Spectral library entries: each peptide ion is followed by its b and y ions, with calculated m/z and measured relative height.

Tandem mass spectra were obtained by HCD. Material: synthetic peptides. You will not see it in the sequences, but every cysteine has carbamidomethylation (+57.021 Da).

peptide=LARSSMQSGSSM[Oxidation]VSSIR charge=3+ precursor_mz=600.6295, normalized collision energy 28
175.119 22 y1
185.128 3 b2
288.203 4 y2
354.689 3 y6++
375.235 16 y3
387.700 7 b7++
398.205 13 y7++
428.262 4 b4
431.216 5 b8++
441.721 6 y8++
459.727 5 b9++
462.267 100 y4
503.243 7 b10++
513.748 14 y10++
515.294 6 b5
561.336 67 y5
646.334 51 b6
708.371 35 y6
774.393 39 b7
795.403 27 y7
861.425 16 b8
882.435 23 y8
918.446 19 b9
939.456 30 y9
1005.478 17 b10
1026.488 38 y10

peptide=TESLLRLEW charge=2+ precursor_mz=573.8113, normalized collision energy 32
205.097 14 y1
231.098 39 b2
318.130 10 b3
334.140 1 y2
350.703 1 b6++
415.250 1 y6++
431.214 1 b4
447.224 1 y3
471.766 1 b8++
544.298 1 b5
603.325 13 y4
700.399 7 b6
716.409 27 y5
813.483 4 b7
829.493 15 y6
916.525 100 y7
942.525 16 b8
1045.568 4 y8

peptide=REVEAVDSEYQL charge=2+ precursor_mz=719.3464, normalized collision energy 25
132.102 2 y1
260.160 21 y2
342.687 3 b6++
385.219 3 b3
423.224 8 y3
443.717 3 b8++
508.238 10 b9++
514.262 5 b4
585.299 7 b5
589.770 9 b10++
653.799 6 b11++
684.367 33 b6
754.325 3 y6
799.394 18 b7
886.427 12 b8
1015.469 100 b9
1178.532 57 b10
1306.591 6 b11

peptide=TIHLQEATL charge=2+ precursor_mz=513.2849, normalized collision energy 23
132.102 90 y1
215.139 10 b2
233.145 73 b4++
233.150 73 y2
304.187 6 y3
352.198 7 b3
361.695 6 b6++
397.214 30 b7++
433.229 5 y4
447.738 54 b8++
465.282 6 b4
593.341 11 b5
722.383 26 b6
793.420 100 b7
894.468 96 b8

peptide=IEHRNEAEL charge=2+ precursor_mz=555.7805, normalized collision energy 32
132.102 25 y1
243.134 70 b2
261.145 5 y2
325.672 6 b5++
380.193 9 b3
390.193 71 b6++
425.712 91 b7++
434.717 63 y7++
490.233 100 b8++
499.239 22 y8++
536.294 6 b4
650.337 5 b5
731.368 23 y6
779.379 32 b6
850.417 50 b7
868.427 75 y7
979.459 43 b8
997.470 34 y8

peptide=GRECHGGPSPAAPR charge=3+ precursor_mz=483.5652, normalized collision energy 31
175.119 8 y1
256.153 35 y5++
272.172 16 y2
320.635 33 b5++
348.195 22 y7++
349.145 50 b6++
377.656 64 b7++
414.246 15 y4
469.698 33 b9++
503.203 9 b4
511.299 100 y5
553.743 9 b11++
553.762 9 y11++
598.331 29 y6
640.262 24 b5
695.383 32 y7
697.283 11 b6
752.405 19 y8
754.305 24 b7
809.426 29 y9